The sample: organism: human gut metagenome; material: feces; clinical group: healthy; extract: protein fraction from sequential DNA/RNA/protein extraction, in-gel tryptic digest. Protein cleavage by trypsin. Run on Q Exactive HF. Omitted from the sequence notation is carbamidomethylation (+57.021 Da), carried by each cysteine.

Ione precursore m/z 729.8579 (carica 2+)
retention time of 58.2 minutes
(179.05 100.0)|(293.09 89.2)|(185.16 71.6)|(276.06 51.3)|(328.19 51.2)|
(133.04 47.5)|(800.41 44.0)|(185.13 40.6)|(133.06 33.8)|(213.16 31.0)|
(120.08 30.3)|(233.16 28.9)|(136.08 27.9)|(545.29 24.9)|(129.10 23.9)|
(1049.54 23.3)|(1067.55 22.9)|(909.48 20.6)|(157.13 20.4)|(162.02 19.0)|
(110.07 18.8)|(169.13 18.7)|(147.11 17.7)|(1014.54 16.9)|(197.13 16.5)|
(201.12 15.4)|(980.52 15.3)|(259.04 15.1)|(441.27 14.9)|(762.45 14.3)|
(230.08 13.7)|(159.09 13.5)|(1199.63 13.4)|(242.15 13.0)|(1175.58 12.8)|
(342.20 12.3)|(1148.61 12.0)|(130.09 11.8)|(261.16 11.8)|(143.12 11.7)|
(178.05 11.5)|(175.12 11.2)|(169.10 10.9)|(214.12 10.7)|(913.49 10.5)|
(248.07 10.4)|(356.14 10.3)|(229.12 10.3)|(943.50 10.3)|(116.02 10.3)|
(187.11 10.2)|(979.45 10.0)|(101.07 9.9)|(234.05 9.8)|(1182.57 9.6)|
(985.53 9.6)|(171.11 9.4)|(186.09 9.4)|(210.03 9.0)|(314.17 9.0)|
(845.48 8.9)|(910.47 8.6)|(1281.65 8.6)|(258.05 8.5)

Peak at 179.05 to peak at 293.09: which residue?
The two peaks differ by 114.04; this matches asparagine (N), residue mass 114.04.

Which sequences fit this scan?
- VLDLIAHM[+15.9949]ASVNC - 99%

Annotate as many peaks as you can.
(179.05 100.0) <y1>|(293.09 89.2) <y2>|(185.16 71.6) <a2>|(276.06 51.3) <y2-NH3>|(328.19 51.2) <b3>|
(133.04 47.5) <imm C(cam)>|(800.41 44.0) <?>|(185.13 40.6) <int IA>|(133.06 33.8) <?>|(213.16 31.0) <b2>|
(120.08 30.3) <?>|(233.16 28.9) <?>|(136.08 27.9) <?>|(545.29 24.9) <?>|(129.10 23.9) <?>|
(1049.54 23.3) <b10-H2O>|(1067.55 22.9) <b10>|(909.48 20.6) <b8>|(157.13 20.4) <int IA-CO>|(162.02 19.0) <?>|
(110.07 18.8) <imm H>|(169.13 18.7) <?>|(147.11 17.7) <?>|(1014.54 16.9) <?>|(197.13 16.5) <?>|
(201.12 15.4) <int LD-CO>|(980.52 15.3) <b9>|(259.04 15.1) <?>|(441.27 14.9) <b4>|(762.45 14.3) <b7>|
(230.08 13.7) <?>|(159.09 13.5) <?>|(1199.63 13.4) <?>|(242.15 13.0) <?>|(1175.58 12.8) <?>|
(342.20 12.3) <int LDL>|(1148.61 12.0) <b11-H2O>|(130.09 11.8) <?>|(261.16 11.8) <?>|(143.12 11.7) <?>|
(178.05 11.5) <?>|(175.12 11.2) <?>|(169.10 10.9) <int SV-H2O>|(214.12 10.7) <int VN>|(913.49 10.5) <?>|
(248.07 10.4) <?>|(356.14 10.3) <int AHM[+15.9949]>|(229.12 10.3) <int LD>|(943.50 10.3) <?>|(116.02 10.3) <?>|
(187.11 10.2) <int SV>|(979.45 10.0) <?>|(101.07 9.9) <?>|(234.05 9.8) <?>|(1182.57 9.6) <?>|
(985.53 9.6) <?>|(171.11 9.4) <?>|(186.09 9.4) <?>|(210.03 9.0) <?>|(314.17 9.0) <?>|
(845.48 8.9) <b8-CH4SO>|(910.47 8.6) <?>|(1281.65 8.6) <?>|(258.05 8.5) <?>

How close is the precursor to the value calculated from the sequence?
Calculation gives m/z 729.8576, hence an error of +0.4 ppm.

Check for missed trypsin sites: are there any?
None present.

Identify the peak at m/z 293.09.
The ion at m/z 293.09 is y2, corresponding to the last 2 residues (NC), charge 1+.

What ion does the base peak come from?
Peak at m/z 179.05, assigned y1: the last residue (C), charge 1+.